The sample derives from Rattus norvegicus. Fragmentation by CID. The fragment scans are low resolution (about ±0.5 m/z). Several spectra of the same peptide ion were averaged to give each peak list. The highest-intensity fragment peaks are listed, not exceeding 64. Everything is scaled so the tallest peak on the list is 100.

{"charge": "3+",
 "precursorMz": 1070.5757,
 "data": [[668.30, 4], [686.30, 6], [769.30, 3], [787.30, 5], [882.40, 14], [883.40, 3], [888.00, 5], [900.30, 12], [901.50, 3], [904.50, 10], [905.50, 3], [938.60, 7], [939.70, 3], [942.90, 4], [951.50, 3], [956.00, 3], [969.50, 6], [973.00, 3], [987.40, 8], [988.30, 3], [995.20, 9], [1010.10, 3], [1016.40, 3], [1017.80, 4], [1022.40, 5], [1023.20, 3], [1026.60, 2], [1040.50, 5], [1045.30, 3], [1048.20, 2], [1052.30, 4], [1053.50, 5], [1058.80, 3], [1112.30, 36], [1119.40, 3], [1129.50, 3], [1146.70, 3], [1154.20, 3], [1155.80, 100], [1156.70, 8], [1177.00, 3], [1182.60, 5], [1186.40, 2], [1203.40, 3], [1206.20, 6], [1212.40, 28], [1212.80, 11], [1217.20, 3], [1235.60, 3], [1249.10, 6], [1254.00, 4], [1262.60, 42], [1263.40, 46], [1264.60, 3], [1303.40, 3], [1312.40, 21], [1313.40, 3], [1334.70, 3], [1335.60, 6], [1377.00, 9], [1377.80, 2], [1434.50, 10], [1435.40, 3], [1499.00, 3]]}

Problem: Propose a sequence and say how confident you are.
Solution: GGVEDEVTLSAYITIALLEMSLPVTHPVVR (confidence 0.99)

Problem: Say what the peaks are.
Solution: 904.50 is y8 | 1235.60 is y11 | 888.00 is y16²⁺ | 938.60 is y17²⁺ | 995.20 is y18²⁺ | 1112.30 is y20²⁺ | 1155.80 is y21²⁺ | 1212.40 is y22²⁺ | 1262.60 is y23²⁺ | 1312.40 is y24²⁺ | 1377.00 is y25²⁺ | 1434.50 is y26²⁺ | 1499.00 is y27²⁺ | 686.30 is b7 | 787.30 is b8 | 900.30 is b9 | 987.40 is b10 | 1334.70 is b13 | 769.30 is b8-H2O | 882.40 is b9-H2O | 883.40 is b9-H2O isotope | 905.50 is y8 isotope | 988.30 is b10 isotope

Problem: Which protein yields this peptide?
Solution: Alpha-2-macroglobulin (A2m, P06238), residues 1091 to 1120.

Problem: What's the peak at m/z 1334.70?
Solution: The identity of the m/z 1334.70 peak is b13: the first 13 residues (GGVEDEVTLSAYI), charge 1+.

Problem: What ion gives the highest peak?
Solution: The ion y21²⁺ accounts for m/z 1155.80: the last 21 residues (SAYITIALLEMSLPVTHPVVR), charge 2+.

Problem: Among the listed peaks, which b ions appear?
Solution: b7, b8, b9, b10 and b13.